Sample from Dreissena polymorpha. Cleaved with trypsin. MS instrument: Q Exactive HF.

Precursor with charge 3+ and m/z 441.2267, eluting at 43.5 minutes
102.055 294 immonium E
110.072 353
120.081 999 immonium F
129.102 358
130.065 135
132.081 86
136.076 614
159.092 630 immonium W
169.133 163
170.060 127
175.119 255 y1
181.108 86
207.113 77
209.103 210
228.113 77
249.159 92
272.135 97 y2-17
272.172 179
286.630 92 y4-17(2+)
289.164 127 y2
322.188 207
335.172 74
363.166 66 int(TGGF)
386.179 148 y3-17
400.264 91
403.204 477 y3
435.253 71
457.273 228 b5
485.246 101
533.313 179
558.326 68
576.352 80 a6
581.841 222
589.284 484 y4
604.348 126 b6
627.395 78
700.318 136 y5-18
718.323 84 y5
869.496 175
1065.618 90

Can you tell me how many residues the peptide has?
It contains 11 residues.

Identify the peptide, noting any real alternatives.
KLTGGFEWNNR [very strong]

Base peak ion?
The ion at m/z 120.081 is immonium F, corresponding to the immonium ion of phenylalanine.